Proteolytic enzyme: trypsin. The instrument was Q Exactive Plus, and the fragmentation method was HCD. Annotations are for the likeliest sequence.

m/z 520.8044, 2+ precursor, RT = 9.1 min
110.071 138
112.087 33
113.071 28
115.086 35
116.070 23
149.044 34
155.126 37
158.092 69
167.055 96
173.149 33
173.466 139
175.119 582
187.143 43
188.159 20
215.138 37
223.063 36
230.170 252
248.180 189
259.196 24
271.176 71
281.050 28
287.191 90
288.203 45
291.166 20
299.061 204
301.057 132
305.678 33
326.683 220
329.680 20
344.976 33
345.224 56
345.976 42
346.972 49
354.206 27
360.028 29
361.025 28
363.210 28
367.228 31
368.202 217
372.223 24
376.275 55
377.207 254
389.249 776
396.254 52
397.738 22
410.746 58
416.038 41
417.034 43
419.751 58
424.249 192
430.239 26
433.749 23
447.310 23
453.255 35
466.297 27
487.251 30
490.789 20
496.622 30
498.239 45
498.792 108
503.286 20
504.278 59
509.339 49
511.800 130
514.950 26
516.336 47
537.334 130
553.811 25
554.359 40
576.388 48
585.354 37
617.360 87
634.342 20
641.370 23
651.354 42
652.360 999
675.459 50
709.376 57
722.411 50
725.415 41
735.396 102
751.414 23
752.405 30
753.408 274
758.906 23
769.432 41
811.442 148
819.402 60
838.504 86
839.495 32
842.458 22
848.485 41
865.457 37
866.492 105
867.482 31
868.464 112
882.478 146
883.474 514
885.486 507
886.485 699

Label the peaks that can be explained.
110.071 is imm. H; 112.087 is imm. R-NH3; 158.092 is y1-NH3; 175.119 is y1; 187.143 is int(TI-CO); 215.138 is int(TI); 230.170 is cleaved tag; 259.196 is a1; 271.176 is y2-NH3; 287.191 is b1; 288.203 is y2; 326.683 is b4²⁺; 368.202 is b5-H2O²⁺; 372.223 is y3-NH3; 377.207 is b5²⁺; 389.249 is y3; 396.254 is a2; 424.249 is b2; 433.749 is b6²⁺; 487.251 is y4-NH3; 504.278 is y4; 509.339 is a3; 511.800 is parent-H2O²⁺; 537.334 is b3; 617.360 is y5; 652.360 is b4; 725.415 is a5; 735.396 is b5-H2O; 753.408 is b5; 848.485 is b6-H2O; 866.492 is b6

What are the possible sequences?
(tmt)-GHLDTIR
Assignment confidence: near certain, 99%

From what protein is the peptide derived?
Striatin N-terminal domain-containing protein (CTHT_0007560, G0RYQ9, Chaetomium thermophilum), residues 415 to 421.

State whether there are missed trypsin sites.
Count: 0.

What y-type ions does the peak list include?
y1, y2, y3, y4 and y5.